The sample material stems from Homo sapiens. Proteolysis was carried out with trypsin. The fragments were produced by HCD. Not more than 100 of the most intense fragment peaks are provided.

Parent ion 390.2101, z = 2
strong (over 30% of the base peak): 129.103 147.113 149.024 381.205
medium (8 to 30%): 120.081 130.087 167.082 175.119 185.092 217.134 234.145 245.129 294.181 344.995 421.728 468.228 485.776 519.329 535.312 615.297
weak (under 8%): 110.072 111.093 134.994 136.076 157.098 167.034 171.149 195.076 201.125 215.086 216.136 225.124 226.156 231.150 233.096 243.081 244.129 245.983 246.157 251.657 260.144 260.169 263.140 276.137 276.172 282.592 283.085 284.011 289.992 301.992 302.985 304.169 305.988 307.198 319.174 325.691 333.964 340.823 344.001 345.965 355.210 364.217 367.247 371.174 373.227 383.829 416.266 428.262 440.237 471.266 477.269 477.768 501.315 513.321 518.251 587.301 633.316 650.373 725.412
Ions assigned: 147.113 is y1 +K | 294.181 is y2 +F | 519.329 is y4 +KP | 260.169 is y4++ | 650.373 is y5 +M | 325.691 is y5++ | 633.316 is b5 | 129.103 is y1-H2O | 130.087 is y1-NH3 | 276.172 is y2-H2O | 373.227 is y3-H2O | 251.657 is y4-NH3++ | 243.081 is b2-H2O | 371.174 is b3-H2O | 468.228 is b4-H2O | 615.297 is b5-H2O | 233.096 is a2 | 381.205 is precursor-H2O++ | 120.081 is immonium F
Candidate: EMKPFK - 90%
Modifications: none | Chemical formula: C36H58N8O9S | Calculated mass: 778.4047 Da | Precursor error: +1.2 ppm | Matched intensity: 50% | Backbone bonds with an ion: 4 of 5 | Observed mass: 778.406 Da | Order not fixed by the main ion series: K3-P4